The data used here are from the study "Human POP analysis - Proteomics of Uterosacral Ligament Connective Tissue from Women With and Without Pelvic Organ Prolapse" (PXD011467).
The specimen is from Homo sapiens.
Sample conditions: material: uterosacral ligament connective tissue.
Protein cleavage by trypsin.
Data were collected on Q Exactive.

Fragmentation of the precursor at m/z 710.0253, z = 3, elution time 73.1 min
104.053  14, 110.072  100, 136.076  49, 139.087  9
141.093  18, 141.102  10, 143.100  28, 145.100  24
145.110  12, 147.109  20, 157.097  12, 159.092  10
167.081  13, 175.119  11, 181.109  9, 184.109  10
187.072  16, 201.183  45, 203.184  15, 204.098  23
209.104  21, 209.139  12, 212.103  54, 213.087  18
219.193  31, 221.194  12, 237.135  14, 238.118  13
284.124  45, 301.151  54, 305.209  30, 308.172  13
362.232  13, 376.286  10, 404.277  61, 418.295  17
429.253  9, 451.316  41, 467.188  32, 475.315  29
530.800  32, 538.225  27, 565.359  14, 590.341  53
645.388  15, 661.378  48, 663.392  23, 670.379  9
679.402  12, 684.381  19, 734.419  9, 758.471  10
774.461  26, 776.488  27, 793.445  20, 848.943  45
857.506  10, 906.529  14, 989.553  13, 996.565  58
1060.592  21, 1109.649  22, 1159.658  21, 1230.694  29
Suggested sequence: [iTRAQ8plex]-VADALTNAVAHVDDMPNA - 0.99
Mods: an iTRAQ 8-plex tag on the N-terminus
Molecular formula: C83[13C]7H146N25[15N]O31S
Theoretical neutral mass: 2127.0573 Da
Matched intensity: 54%
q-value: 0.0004
Source protein: Hemoglobin subunit alpha (HBA1, P69905)
Residues: 63-80
Species: Homo sapiens
Assigned peaks:
- 104.053: imm M
- 110.072: imm H
- 181.109: internal AH-CO
- 184.109: internal PN-CO
- 187.072: y2-NH3
- 204.098: y2
- 209.104: internal AH
- 209.139: internal HV-CO
- 212.103: internal PN
- 237.135: internal HV
- 284.124: y3-NH3
- 301.151: y3
- 305.209: whole tag
- 308.172: internal VAH
- 376.286: a1
- 404.277: b1
- 467.188: internal HVDD
- 475.315: b2
- 590.341: b3
- 661.378: b4
- 684.381: b11++
- 774.461: b5
- 848.943: b14++
- 857.506: b6-H2O
- 989.553: b7
- 1060.592: b8
- 1159.658: b9
- 1230.694: b10